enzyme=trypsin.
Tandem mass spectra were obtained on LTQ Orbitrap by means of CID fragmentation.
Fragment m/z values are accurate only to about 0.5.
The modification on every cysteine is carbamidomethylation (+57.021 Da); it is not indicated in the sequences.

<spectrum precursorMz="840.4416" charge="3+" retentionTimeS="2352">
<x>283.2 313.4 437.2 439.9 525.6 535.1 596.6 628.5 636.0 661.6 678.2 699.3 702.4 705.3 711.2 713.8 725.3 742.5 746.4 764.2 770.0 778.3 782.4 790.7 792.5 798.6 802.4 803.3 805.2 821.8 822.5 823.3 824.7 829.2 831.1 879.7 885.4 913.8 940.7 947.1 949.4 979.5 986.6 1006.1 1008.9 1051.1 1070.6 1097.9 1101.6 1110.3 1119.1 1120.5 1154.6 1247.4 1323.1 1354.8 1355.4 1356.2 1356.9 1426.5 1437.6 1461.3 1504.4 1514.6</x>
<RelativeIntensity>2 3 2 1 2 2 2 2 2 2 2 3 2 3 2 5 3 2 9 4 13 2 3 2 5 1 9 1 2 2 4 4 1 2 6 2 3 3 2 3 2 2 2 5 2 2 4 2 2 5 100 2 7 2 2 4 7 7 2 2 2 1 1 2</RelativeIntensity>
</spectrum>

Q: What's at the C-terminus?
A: K, lysine.

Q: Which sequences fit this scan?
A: NPAPEIAENGEPGKELELELELK
Reliability: confident, 99%

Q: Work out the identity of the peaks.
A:
986.6 y8
699.3 y12²⁺
792.5 y14²⁺
913.8 y16²⁺
1006.1 y18²⁺
1070.6 y19²⁺
1119.1 y20²⁺
746.4 y20³⁺
1154.6 y21²⁺
770.0 y21³⁺
802.4 y22³⁺
822.5 b8

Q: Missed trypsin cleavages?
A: The number of missed sites is 1: after K14.